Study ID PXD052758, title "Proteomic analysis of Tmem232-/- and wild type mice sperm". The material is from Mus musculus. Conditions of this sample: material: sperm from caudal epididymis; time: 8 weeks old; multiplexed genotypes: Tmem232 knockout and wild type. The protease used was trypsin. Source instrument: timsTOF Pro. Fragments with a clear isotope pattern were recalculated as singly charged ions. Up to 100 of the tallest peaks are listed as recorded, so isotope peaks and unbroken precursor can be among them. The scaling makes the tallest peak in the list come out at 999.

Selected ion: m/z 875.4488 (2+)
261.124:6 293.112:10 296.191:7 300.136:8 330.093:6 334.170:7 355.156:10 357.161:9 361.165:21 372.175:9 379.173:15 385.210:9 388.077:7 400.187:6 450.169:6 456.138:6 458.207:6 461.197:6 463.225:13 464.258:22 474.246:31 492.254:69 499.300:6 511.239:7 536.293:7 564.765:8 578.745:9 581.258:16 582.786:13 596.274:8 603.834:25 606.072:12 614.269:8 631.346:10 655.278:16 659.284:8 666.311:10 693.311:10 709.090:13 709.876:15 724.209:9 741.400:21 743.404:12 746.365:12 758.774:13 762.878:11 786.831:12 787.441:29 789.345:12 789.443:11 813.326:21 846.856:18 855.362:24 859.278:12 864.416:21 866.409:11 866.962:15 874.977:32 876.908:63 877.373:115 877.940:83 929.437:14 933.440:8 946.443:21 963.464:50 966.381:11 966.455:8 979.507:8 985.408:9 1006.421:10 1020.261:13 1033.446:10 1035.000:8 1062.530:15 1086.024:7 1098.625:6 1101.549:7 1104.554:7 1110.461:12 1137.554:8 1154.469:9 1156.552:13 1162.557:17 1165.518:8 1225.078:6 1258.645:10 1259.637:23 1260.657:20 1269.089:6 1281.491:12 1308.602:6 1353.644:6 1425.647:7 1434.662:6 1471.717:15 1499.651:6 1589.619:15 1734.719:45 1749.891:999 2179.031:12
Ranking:
1. [Delta:H(2)C(2)]-HGGTIPVVPTAEFQDR	30%
Assignments:
  866.409 y7
  963.464 y8
  1062.530 y9
  1258.645 y11
  379.173 b4
  492.254 b5
  787.441 b8
  946.443 y8-NH3
  361.165 b4-H2O
  474.246 b5-H2O
  1749.891 p